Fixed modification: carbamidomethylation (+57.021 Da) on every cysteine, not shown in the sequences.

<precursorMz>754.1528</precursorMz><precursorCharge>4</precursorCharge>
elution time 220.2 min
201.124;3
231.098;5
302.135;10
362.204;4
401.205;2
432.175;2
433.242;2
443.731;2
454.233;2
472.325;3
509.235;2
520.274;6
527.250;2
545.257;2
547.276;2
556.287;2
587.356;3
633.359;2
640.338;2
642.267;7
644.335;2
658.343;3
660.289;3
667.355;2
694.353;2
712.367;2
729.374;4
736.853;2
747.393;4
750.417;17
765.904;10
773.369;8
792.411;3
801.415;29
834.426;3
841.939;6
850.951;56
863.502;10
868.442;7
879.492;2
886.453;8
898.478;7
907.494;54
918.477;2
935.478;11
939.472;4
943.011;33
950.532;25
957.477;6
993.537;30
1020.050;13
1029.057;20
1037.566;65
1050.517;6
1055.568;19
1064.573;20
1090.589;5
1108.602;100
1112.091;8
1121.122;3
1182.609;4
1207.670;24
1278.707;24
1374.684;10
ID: EVSTQDLLAATALVARPQVDTSNLSASQK, secure, 99%
PTMs: none | Elemental formula: C127H217N37O47 | Precursor error: +3.1 ppm | Intensity explained: 56% | Taxon: Toxoplasma gondii
Annotation:
m/z 362.204: y3
m/z 433.242: y4
m/z 520.274: y5
m/z 633.359: y6
m/z 747.393: y7
m/z 834.426: y8
m/z 935.478: y9
m/z 1050.517: y10
m/z 1374.684: y13
m/z 765.904: y14^2
m/z 801.415: y15^2
m/z 850.951: y16^2
m/z 907.494: y17^2
m/z 943.011: y18^2
m/z 993.537: y19^2
m/z 1029.057: y20^2
m/z 1064.573: y21^2
m/z 1121.122: y22^2
m/z 545.257: b5
m/z 660.289: b6
m/z 773.369: b7
m/z 886.453: b8
m/z 957.477: b9
m/z 1090.589: b21^2
m/z 792.411: y15-H2O^2
m/z 841.939: y16-H2O^2
m/z 898.478: y17-H2O^2
m/z 1020.050: y20-H2O^2
m/z 1055.568: y21-H2O^2
m/z 527.250: b5-H2O
m/z 642.267: b6-H2O
m/z 868.442: b8-H2O
m/z 939.472: b9-H2O
m/z 1182.609: b12-H2O
m/z 201.124: a2
m/z 432.175: int(STQD)

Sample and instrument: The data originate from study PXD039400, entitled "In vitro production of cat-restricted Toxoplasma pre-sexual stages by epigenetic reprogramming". Organisms in this study: Homo sapiens and Toxoplasma gondii RH. Conditions of this sample: strain: RH AP2XII-1 mAID / AP2XI-2 mAID; material: infected human foreskin fibroblast cells; genotype: AP2XII-1 and AP2XI-2 conditional double knockdown (auxin-inducible degron); treatment: indole-3-acetic acid (AP2 depletion); time: 48 h; medium: DMEM with 10% fetal bovine serum. Digest: trypsin. MS instrument: Q Exactive HF.